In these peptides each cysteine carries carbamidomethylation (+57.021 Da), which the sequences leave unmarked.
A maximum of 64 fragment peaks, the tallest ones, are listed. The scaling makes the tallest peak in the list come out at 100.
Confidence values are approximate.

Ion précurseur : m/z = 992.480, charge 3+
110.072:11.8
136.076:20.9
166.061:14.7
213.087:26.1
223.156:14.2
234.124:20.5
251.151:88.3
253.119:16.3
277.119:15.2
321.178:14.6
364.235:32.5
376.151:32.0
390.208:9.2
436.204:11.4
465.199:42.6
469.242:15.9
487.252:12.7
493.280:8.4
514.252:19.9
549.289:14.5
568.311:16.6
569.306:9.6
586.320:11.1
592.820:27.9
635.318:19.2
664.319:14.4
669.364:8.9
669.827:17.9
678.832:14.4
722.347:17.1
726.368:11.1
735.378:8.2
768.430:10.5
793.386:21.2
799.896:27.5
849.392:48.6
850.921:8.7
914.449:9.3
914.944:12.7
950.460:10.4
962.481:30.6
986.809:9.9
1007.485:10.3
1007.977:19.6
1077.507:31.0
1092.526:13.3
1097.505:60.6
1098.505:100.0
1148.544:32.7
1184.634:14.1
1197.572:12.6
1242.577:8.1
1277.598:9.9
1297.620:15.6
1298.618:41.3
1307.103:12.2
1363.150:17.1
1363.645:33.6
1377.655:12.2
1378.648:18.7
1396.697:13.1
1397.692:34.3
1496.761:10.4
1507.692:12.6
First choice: LHLENDAPHLESLETQADLGQDLDSSK [firm, 99%]
Mods: none | Molecular formula: C125H199N35O49 | Theoretical neutral mass: 2974.4156 Da | Protein match: Proteoglycan 3 (PRG3, Q9Y2Y8) | Location: 18-44 | Protein's organism: Homo sapiens | Measured neutral mass: 2974.418 Da
Peak labels: immonium H = 110.07, a2 = 223.16, b2 = 251.15, y3 = 321.18, b3 = 364.24, y4 = 436.20, b4 = 493.28, b9^2 = 514.25, y5 = 549.29, b11^2 = 635.32, y6 = 664.32, b12-H2O^2 = 669.83, b12^2 = 678.83, b6 = 722.35, b13-H2O^2 = 726.37, b13^2 = 735.38, b7 = 793.39, b14^2 = 799.90, y8 = 849.39, b16^2 = 914.45, b16^2 M+1 = 914.94, y9 = 962.48, p-NH3^3 = 986.81, b18^2 = 1007.49, y10 = 1077.51, b20^2 = 1092.53, y11 = 1148.54, y25^2 = 1363.15, y25^2 M+1 = 1363.65, y13 = 1377.66, y13 M+1 = 1378.65

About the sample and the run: Sample from Homo sapiens. Dissociation method: HCD.